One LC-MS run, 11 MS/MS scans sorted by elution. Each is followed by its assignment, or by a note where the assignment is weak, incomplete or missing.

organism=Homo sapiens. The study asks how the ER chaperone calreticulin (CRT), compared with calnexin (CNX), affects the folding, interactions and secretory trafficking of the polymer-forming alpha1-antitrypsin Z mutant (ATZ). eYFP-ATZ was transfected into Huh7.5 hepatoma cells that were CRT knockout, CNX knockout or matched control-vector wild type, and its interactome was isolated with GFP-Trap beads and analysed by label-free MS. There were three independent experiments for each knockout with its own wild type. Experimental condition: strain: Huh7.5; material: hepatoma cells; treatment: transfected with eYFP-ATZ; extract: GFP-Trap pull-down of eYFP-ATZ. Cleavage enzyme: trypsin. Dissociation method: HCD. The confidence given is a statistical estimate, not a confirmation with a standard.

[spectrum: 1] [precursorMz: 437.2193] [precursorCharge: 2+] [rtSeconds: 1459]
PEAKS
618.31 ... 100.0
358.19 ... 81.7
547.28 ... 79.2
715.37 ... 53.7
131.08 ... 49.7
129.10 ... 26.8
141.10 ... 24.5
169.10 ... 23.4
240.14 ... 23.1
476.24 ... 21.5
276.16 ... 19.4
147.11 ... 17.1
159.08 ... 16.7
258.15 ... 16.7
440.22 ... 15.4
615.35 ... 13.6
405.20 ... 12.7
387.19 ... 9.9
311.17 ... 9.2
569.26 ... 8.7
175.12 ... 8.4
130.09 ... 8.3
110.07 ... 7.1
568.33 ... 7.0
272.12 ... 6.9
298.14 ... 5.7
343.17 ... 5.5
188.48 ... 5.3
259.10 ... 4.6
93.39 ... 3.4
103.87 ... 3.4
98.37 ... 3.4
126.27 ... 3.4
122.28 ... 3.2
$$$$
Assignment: SAPAAAEEK, 0.99
Modified residues: none; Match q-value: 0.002; Source protein: Large ribosomal subunit protein P2 (RPLP2, P05387); Residues whose order the peaks leave open: S1-A2
Annotation: 129.10 -> y1-H2O+, 130.09 -> y1-NH3+, 131.08 -> a2+, 141.10 -> internal AP-CO, 147.11 -> y1+, 159.08 -> b2+, 169.10 -> internal AP, 240.14 -> internal APA, 258.15 -> y2-H2O+, 276.16 -> y2+, 311.17 -> internal APAA, 358.19 -> y7++, 387.19 -> y3-H2O+, 405.20 -> y3+, 440.22 -> internal PAAAE, 476.24 -> y4+, 547.28 -> y5+, 569.26 -> internal PAAAEE, 618.31 -> y6+, 715.37 -> y7+

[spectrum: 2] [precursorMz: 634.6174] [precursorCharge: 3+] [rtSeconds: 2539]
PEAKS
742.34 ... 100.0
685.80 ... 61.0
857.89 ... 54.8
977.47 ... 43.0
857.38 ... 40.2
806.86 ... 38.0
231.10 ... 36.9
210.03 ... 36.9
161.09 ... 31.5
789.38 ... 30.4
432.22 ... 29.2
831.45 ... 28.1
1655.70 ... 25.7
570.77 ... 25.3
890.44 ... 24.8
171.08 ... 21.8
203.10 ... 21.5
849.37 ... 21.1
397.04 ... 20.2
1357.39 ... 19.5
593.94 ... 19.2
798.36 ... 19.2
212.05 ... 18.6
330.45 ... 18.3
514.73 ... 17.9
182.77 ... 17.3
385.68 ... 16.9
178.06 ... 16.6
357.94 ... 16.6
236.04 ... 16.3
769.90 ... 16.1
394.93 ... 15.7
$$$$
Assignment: STTELDDYSTNKN[Deamidated]GNNK, 0.85 / STTELDDYSTN[Deamidated]KNGNNK, 0.10
These differ only in where the modification sits.
Modified residues: deamidation on N13; Source protein: LIM domain only protein 7 (LMO7, Q8WWI1); Residues whose order the peaks leave open: S1-T2, N11-N13, G14-K17
Annotation for the first candidate: 161.09 -> a2+, 171.08 -> b2-H2O+, 203.10 -> internal TT, 231.10 -> internal TE, 432.22 -> y4+, 570.77 -> y10++, 685.80 -> y12++, 742.34 -> y13++, 789.38 -> y7+, 798.36 -> y14-NH3++, 806.86 -> y14++, 857.38 -> y15++, 890.44 -> y8+, 977.47 -> y9+

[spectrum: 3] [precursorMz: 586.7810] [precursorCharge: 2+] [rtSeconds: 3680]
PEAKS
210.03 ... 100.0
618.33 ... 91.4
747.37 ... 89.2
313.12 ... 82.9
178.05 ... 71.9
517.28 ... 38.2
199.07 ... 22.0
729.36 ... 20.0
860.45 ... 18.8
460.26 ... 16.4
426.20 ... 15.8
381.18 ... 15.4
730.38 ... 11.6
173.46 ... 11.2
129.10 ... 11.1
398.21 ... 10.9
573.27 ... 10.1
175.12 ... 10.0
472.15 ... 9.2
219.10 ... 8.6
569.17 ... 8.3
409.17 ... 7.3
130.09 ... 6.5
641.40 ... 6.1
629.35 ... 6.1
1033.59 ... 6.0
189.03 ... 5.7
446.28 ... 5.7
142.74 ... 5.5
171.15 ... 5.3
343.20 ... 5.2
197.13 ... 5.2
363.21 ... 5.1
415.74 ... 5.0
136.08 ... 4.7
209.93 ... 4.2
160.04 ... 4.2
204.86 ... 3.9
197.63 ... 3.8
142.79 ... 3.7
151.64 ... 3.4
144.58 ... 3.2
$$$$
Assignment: TN[Ammonia-loss]NLETGPSTR, 0.60 / TNN[Ammonia-loss]LETGPSTR, 0.10 / something unlisted, 0.30
These differ only in where the modification sits.
Annotation for the first candidate: 175.12 -> y1+, 199.07 -> b2+, 313.12 -> b3+, 398.21 -> a4+, 409.17 -> b4-NH3+, 426.20 -> b4+, 460.26 -> y4+, 517.28 -> y5+, 618.33 -> y6+, 729.36 -> y7-H2O+, 747.37 -> y7+, 860.45 -> y8+

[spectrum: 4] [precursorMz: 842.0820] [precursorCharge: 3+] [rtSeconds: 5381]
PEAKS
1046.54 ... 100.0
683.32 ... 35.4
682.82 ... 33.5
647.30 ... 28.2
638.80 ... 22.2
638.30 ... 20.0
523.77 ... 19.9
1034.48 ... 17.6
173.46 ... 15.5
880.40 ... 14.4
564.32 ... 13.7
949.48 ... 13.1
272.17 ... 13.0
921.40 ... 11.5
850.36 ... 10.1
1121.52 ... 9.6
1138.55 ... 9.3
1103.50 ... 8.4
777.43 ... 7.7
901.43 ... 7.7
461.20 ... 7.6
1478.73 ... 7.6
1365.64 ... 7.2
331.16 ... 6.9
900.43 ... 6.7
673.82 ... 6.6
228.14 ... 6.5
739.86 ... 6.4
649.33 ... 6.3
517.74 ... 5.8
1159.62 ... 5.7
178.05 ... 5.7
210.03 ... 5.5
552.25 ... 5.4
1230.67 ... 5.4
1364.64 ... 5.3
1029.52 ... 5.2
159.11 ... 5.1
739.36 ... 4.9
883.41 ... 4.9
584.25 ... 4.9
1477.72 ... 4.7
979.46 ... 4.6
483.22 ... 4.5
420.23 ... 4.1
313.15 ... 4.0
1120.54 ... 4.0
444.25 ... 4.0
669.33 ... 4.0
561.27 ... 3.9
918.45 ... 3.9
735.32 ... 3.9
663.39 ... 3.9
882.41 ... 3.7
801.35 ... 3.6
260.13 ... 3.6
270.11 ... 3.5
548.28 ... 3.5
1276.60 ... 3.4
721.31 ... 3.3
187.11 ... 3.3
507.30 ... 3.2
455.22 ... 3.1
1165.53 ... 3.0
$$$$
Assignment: MGDVNQSVASDFILVGLFSHSGSR with an M+1 precursor, 0.50 / something unlisted, 0.50
Annotation: 523.77 -> y10++, 1029.52 -> y10-NH3+, 1046.54 -> y10+, 1159.62 -> y11+

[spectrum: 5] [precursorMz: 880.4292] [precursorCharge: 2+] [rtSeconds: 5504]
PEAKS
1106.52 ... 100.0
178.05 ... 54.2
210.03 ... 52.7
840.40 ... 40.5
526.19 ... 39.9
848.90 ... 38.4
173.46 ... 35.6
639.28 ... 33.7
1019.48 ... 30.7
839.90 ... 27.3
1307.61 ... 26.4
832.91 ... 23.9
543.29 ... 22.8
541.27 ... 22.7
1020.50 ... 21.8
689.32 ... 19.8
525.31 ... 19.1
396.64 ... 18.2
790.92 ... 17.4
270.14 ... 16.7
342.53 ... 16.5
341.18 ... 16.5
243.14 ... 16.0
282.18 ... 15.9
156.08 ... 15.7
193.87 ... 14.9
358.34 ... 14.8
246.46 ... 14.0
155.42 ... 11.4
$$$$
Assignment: LPATAAEPEAAVISN[Ammonia-loss]GEH, 0.35 / something unlisted, 0.65
Annotation: 156.08 -> y1+, 270.14 -> internal PAT, 282.18 -> b3+, 341.18 -> internal PATA, 525.31 -> b6+, 526.19 -> y5+, 541.27 -> internal PATAAE, 639.28 -> y6+, 689.32 -> y14++, 1106.52 -> y11+

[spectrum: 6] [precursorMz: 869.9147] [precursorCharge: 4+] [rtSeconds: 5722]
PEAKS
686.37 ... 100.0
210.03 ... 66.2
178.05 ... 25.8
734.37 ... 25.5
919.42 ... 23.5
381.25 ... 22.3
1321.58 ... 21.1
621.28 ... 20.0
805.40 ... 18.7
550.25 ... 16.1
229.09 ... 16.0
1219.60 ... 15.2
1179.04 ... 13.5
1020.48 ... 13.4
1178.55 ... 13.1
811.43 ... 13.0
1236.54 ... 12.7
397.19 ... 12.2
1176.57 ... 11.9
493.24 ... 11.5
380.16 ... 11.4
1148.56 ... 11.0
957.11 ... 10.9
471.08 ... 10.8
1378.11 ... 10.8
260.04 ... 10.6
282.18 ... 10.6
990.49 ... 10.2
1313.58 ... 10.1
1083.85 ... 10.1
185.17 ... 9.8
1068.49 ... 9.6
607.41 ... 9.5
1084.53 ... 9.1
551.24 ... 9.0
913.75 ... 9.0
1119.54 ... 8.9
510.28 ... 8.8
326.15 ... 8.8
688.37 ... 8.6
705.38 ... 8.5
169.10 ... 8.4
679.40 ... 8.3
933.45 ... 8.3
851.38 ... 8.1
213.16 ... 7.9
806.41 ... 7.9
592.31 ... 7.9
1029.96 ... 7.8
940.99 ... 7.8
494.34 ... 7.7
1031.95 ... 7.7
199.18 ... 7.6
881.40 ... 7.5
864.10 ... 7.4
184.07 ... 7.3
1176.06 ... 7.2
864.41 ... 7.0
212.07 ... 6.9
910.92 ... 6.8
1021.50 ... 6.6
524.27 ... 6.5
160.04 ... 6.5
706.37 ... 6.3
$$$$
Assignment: NNPAIVIIGNN[Deamidated]GQIHYDHQNDGASQALASC[Carbamidomethyl]QR, 0.50 / NNPAIVIIGNNGQIHYDHQN[Deamidated]DGASQALASC[Carbamidomethyl]QR, 0.20 / NNPAIVIIGN[Deamidated]NGQIHYDHQNDGASQALASC[Carbamidomethyl]QR, 0.10 / NNPAIVIIGNNGQIHYDHQ[Deamidated]NDGASQALASC[Carbamidomethyl]QR, 0.05 / something unlisted, 0.15
These differ only in where the modification sits.
Annotation for the first candidate: 212.07 -> b2-NH3+, 229.09 -> b2+, 282.18 -> internal PAI, 326.15 -> b3+, 380.16 -> b4-NH3+, 381.25 -> internal PAIV, 397.19 -> b4+, 493.24 -> b5-NH3+, 494.34 -> internal PAIVI, 510.28 -> b5+, 550.25 -> y4+, 592.31 -> b6-NH3+, 621.28 -> y5+, 705.38 -> b7-NH3+, 734.37 -> y6+, 805.40 -> y7+, 881.40 -> y24+++, 933.45 -> y8+, 1020.48 -> y9+, 1148.56 -> y11+, 1178.55 -> y21++, 1321.58 -> y24++, 1378.11 -> y25++

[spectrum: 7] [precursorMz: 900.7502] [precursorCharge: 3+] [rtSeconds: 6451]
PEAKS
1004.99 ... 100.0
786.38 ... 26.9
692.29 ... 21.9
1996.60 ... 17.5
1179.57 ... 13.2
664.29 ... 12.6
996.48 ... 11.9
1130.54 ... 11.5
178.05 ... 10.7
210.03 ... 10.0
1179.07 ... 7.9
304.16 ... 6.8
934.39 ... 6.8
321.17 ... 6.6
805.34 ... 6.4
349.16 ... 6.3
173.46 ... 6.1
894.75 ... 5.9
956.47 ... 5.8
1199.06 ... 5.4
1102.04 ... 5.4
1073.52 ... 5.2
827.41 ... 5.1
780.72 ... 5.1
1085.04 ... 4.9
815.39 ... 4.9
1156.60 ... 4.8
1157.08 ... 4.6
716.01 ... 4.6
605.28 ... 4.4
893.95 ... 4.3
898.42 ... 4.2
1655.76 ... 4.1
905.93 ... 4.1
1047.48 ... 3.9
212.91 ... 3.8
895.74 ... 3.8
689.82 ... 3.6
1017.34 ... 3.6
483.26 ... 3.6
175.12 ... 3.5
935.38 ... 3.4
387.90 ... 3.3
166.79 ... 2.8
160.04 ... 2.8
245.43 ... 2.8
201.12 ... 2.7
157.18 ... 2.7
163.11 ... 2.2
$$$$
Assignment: C[Pyro-carbamidomethyl]LSPGGHPTYRPAYLLENEEEER, 0.70 / something unlisted, 0.30
Annotation: 175.12 -> y1+, 201.12 -> internal LS, 304.16 -> y2+, 349.16 -> internal PGGH, 605.28 -> b11++, 664.29 -> a7+, 692.29 -> b7+, 786.38 -> y20+++, 805.34 -> y6+, 815.39 -> y13-H2O++, 827.41 -> b15++, 894.75 -> precursor-H2O+++, 905.93 -> y14++, 934.39 -> y7+, 956.47 -> y15++, 996.48 -> b18-H2O++, 1004.99 -> y16++, 1047.48 -> y8+, 1073.52 -> y17++, 1102.04 -> y18++, 1130.54 -> y19++, 1179.07 -> y20++, 1179.57 -> y20++ M+1, 1199.06 -> b21++

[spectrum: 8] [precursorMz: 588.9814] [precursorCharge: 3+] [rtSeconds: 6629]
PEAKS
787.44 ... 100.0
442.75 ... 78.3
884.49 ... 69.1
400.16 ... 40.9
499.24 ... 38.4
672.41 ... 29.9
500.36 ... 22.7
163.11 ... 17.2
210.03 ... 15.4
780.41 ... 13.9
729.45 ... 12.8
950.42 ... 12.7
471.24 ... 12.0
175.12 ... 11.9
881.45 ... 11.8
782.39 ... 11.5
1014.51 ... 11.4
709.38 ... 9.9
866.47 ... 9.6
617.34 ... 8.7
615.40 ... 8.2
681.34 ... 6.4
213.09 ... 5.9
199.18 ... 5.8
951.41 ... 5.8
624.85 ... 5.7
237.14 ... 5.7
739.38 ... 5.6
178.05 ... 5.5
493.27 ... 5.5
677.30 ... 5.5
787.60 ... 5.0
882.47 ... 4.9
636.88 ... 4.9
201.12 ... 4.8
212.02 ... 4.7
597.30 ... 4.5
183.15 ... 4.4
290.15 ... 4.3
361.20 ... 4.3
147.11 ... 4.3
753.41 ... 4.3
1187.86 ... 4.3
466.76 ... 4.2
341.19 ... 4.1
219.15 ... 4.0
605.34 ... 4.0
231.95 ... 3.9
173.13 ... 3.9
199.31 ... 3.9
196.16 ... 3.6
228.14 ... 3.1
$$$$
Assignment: FDHVPLATPN[Deamidated]GDVLIR, 0.99
Modified residues: deamidation on N10; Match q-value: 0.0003; Source protein: ATP-binding cassette sub-family D member 3 (ABCD3, P28288); Residues whose order the peaks leave open: F1-H3, P5-L6, V13-L14
Annotation: 175.12 -> y1+, 213.09 -> internal PN[Deamidated], 237.14 -> internal HV, 400.16 -> b3+, 442.75 -> y8++, 471.24 -> a4+, 493.27 -> y9++, 499.24 -> b4+, 500.36 -> y4+, 597.30 -> internal PN[Deamidated]GDVL, 615.40 -> y5+, 624.85 -> y12-H2O++, 672.41 -> y6+, 709.38 -> b6+, 739.38 -> b14++, 780.41 -> b7+, 787.44 -> y7+, 866.47 -> y8-H2O+, 881.45 -> b8+, 884.49 -> y8+

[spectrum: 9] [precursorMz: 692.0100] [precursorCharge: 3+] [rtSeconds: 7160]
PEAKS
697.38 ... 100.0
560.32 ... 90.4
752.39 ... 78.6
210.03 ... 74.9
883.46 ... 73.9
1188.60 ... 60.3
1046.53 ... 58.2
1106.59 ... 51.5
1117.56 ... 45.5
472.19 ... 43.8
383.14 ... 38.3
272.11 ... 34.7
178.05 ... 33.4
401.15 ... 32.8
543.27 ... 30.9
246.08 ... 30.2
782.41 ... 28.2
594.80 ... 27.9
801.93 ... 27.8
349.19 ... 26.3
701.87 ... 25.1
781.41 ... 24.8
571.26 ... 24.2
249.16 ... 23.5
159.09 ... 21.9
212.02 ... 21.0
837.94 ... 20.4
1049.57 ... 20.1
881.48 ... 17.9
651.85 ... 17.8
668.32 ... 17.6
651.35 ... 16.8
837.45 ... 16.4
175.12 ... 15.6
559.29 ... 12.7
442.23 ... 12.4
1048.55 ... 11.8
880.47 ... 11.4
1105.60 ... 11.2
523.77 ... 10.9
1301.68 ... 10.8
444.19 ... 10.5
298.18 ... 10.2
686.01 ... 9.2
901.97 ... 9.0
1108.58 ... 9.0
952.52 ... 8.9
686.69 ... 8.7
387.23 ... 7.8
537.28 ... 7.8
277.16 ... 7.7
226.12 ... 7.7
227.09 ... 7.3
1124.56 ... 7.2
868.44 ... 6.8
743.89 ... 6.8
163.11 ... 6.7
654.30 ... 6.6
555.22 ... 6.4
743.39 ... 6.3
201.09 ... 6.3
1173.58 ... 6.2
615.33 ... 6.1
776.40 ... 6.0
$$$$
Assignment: C[Pyro-carbamidomethyl]KEAVTTIAAYWHGTQVR, 0.75 / something unlisted, 0.25
Annotation: 159.09 -> imm W, 175.12 -> y1+, 201.09 -> internal EA, 272.11 -> b2+, 349.19 -> y6++, 383.14 -> b3-H2O+, 387.23 -> internal TTIA, 401.15 -> b3+, 442.23 -> y7++, 444.19 -> a4+, 472.19 -> b4+, 523.77 -> y8++, 543.27 -> a5+, 559.29 -> y9++, 560.32 -> y5+, 571.26 -> b5+, 594.80 -> y10++, 651.35 -> y11++, 651.85 -> y11++ M+1, 654.30 -> b6-H2O+, 686.01 -> precursor-H2O+++, 697.38 -> y6+, 701.87 -> y12++, 743.39 -> y13-H2O++, 743.89 -> y13-H2O++ M+1, 752.39 -> y13++, 801.93 -> y14++, 837.45 -> y15++, 837.94 -> y15++ M+1, 883.46 -> y7+, 901.97 -> y16++, 1046.53 -> y8+, 1117.56 -> y9+, 1173.58 -> b11-H2O+, 1188.60 -> y10+, 1301.68 -> y11+

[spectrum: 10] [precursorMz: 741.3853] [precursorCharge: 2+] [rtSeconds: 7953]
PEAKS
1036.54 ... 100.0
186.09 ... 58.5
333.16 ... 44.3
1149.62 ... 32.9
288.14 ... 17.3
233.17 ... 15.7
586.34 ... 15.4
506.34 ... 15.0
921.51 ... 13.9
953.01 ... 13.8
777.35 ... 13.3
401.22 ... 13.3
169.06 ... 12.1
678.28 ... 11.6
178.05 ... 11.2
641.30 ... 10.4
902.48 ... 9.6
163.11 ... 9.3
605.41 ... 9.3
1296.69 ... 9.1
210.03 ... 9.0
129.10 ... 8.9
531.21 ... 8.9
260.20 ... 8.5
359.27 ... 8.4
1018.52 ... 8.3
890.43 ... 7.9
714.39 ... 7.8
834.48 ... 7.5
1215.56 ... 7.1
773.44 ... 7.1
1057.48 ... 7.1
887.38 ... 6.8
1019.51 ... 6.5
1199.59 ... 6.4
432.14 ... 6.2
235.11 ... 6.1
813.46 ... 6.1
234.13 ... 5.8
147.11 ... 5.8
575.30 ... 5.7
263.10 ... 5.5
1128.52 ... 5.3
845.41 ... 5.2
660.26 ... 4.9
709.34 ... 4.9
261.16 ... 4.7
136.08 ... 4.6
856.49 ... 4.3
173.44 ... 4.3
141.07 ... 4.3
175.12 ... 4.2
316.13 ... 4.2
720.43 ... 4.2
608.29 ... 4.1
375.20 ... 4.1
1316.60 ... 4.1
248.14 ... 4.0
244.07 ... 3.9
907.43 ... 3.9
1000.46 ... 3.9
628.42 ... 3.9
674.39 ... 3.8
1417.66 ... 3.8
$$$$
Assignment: ANFLN[Deamidated]SNDVFVLK, 0.99
Modified residues: deamidation on N5; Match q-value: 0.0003; Source protein: Villin-1 (VIL1, P09327); Residues whose order the peaks leave open: A1-N2
Annotation: 129.10 -> y1-H2O+, 147.11 -> y1+, 169.06 -> b2-NH3+, 186.09 -> b2+, 233.17 -> internal FL-CO, 260.20 -> y2+, 261.16 -> internal FL, 316.13 -> b3-NH3+, 333.16 -> b3+, 359.27 -> y3+, 375.20 -> internal NFL, 432.14 -> internal N[Deamidated]SND, 506.34 -> y4+, 605.41 -> y5+, 720.43 -> y6+, 834.48 -> y7+, 921.51 -> y8+, 1018.52 -> y9-H2O+, 1019.51 -> y9-NH3+, 1036.54 -> y9+, 1149.62 -> y10+, 1296.69 -> y11+

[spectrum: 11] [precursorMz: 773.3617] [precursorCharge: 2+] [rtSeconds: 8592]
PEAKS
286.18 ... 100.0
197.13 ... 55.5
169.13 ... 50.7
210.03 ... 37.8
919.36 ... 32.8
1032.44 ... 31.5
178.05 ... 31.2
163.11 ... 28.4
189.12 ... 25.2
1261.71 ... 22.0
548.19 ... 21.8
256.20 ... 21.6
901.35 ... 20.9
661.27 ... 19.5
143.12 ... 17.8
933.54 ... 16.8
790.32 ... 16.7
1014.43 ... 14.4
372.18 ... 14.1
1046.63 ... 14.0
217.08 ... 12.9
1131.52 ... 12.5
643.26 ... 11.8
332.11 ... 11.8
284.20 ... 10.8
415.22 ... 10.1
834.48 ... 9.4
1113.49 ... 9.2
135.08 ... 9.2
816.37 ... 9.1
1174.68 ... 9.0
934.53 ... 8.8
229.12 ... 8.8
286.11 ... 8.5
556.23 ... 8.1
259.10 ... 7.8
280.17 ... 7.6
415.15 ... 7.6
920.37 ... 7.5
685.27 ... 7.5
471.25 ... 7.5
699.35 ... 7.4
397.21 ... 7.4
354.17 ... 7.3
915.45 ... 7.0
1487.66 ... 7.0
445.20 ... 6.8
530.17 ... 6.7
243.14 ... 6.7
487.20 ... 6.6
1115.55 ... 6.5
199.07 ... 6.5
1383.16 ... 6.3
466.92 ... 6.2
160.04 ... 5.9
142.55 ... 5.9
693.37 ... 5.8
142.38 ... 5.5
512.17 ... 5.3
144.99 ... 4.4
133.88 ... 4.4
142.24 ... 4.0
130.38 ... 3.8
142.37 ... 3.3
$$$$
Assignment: DTSEDIEELVEPVA, 0.99
Modified residues: none; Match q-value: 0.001; Source protein: 26S proteasome non-ATPase regulatory subunit 1 (PSMD1, Q99460); Residues whose order the peaks leave open: D1-T2, S3-D5, V13-A14
Annotation: 169.13 -> internal PV-CO, 189.12 -> y2+, 197.13 -> internal PV, 199.07 -> b2-H2O+, 217.08 -> b2+, 229.12 -> internal DI, 243.14 -> internal IE, 259.10 -> internal EE, 286.11 -> b3-H2O+, 286.18 -> y3+, 354.17 -> internal IEE-H2O, 372.18 -> internal IEE, 397.21 -> y4-H2O+, 415.15 -> b4-H2O+, 415.22 -> y4+, 471.25 -> internal EELV, 487.20 -> internal EDIE, 530.17 -> b5-H2O+, 548.19 -> b5+, 643.26 -> b6-H2O+, 661.27 -> b6+, 790.32 -> b7+, 901.35 -> b8-H2O+, 919.36 -> b8+, 1014.43 -> b9-H2O+, 1032.44 -> b9+, 1131.52 -> b10+